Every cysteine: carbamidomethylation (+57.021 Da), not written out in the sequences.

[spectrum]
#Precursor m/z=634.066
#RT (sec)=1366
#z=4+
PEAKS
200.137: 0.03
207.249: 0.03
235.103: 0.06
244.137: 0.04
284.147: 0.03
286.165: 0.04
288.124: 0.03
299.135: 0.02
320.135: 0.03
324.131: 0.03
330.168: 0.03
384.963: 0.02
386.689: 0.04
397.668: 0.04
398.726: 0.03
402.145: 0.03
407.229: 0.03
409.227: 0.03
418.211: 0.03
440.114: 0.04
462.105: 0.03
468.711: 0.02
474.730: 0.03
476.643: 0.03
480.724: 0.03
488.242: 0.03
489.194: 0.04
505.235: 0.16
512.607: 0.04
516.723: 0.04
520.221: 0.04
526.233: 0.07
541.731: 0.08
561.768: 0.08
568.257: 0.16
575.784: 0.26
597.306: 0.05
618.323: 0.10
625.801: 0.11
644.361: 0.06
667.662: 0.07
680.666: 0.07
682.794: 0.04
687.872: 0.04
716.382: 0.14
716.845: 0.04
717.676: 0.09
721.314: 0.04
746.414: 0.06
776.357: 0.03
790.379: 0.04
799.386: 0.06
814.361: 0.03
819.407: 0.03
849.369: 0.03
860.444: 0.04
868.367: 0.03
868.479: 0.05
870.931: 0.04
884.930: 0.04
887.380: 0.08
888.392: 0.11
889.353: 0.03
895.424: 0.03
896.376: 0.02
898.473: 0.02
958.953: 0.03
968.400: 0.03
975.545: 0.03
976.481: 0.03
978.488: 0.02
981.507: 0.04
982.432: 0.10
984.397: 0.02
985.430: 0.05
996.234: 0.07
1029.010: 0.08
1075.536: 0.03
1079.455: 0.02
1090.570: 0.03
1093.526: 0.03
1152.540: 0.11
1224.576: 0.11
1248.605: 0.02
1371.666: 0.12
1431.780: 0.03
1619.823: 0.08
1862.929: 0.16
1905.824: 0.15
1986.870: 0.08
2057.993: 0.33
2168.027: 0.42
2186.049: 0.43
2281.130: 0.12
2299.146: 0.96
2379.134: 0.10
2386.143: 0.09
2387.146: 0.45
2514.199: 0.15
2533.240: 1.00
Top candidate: FSIEGHTDNTGSAKINDKLSQDR
Certainty: 99%
Other contenders: none
Calculated mass: 2532.2205 Da
Explained intensity: 46%
Cleavages seen: 15 of 22
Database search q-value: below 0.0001
From protein: Thrombospondin type 3 repeat-containing protein (SAMN05444388_109118, A0A1M5S404)
Taxon: Flavobacterium johnsoniae
Stretches of unproven order: G5-H6, N9-T10, A13-I15, N16-D17, Q21-R23
Peak annotations:
int(EGH): 324.13
int(SIE): 330.17
b7^2+: 386.69
y3: 418.21
y8^2+: 488.24
y4: 505.24
y5: 618.32
y11^2+: 644.36
y12^2+: 687.87
y13^2+: 716.38
y6: 746.41
b8: 887.38
b9-NH3: 984.40
y19^2+: 1029.01
y20^2+: 1093.53
y13: 1431.78
y17: 1862.93
y20-H2O: 2168.03
y20: 2186.05
y21-H2O: 2281.13
y21: 2299.15
y22: 2386.14
precursor: 2533.24

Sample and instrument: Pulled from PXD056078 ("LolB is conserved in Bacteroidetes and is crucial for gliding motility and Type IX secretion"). The biological source of the sample is Flavobacterium johnsoniae. Membranes pelleted by ultracentrifugation, inner membrane solubilized with N-lauroylsarcosine; FASP trypsin digestion; nanoElute2 60 min gradient, C18 25 cm column; timsTOF Pro PASEF; PEAKS label-free quantification. Proteins were digested with trypsin. Acquired on timsTOF Pro.